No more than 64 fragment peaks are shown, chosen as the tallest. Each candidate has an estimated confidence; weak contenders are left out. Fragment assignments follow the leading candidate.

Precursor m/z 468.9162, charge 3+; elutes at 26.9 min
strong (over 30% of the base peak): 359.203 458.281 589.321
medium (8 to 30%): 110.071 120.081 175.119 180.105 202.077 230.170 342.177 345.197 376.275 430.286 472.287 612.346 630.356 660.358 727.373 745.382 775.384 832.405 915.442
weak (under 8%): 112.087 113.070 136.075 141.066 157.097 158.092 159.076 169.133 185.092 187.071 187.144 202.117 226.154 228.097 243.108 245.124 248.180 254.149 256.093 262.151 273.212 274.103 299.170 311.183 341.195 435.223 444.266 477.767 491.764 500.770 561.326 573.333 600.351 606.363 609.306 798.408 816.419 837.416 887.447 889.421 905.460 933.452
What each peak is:
imm R-17 112.087
int. GT-18 141.066
int. PS-28 157.097
y1-17 158.092
int. GT 159.076
y1 175.119
y3^2 180.105
int. PS 185.092
int. AD 187.071
whole tag 230.170
y2-17 245.124
int. DGT-18 256.093
y2 262.151
int. DGT 274.103
y3-18 341.195
y3-17 342.177
b1 345.197
y3 359.203
a2 430.286
b2 458.281
y4 472.287
a3 561.326
y5 573.333
b3 589.321
y6-18 612.346
y6 630.356
b4 660.358
y7-18 727.373
y7 745.382
b5 775.384
y8-18 798.408
y8 816.419
b6 832.405
a7 905.460
b7-18 915.442
b7 933.452
Best candidate: [TMT6plex]-DLMADGTIPSR
Estimated confidence: 0.99
Next best: -
Modifications: a TMT 6/10/11-plex tag on the N-terminus | Formula: C56[13C]4H102N15[15N]O20S | Calculated mass: 1403.7282 Da | Mass error: -1.0 ppm | Share of listed intensity explained: 79% | Precursor neutral mass: 1403.727 Da

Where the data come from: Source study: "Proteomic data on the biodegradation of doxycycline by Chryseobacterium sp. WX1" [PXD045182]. In terms of species, the sample is from Chryseobacterium sp. P567. Sample details: strain: WX1; material: cells; time: 24 h; medium: doxycycline degradation medium. The digest was prepared with trypsin. The instrument was Orbitrap Exploris 480, and the fragmentation method was HCD.